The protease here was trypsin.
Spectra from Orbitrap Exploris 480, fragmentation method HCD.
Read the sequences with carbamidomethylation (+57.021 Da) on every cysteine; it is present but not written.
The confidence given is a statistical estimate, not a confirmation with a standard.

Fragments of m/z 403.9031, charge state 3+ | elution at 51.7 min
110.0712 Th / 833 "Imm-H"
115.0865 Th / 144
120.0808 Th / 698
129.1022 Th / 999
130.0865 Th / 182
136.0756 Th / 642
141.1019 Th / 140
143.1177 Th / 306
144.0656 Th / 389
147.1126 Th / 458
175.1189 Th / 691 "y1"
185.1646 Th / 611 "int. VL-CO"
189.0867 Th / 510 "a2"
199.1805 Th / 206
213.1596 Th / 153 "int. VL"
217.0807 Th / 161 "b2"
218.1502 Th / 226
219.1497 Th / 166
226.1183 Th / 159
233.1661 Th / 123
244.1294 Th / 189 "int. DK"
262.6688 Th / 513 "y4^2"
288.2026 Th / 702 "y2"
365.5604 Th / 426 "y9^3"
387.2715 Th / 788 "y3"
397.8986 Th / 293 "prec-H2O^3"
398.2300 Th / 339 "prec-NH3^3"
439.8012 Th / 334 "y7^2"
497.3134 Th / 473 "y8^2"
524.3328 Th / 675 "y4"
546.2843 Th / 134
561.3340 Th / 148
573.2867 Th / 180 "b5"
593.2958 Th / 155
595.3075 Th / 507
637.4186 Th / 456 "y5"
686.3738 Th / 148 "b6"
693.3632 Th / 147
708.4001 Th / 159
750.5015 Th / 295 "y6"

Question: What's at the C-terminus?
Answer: That is arginine (R).

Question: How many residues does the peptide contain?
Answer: The peptide has 10 residues.

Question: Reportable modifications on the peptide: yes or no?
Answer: Modifications to report: none.

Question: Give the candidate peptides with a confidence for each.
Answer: DTDKLIHVLR 99%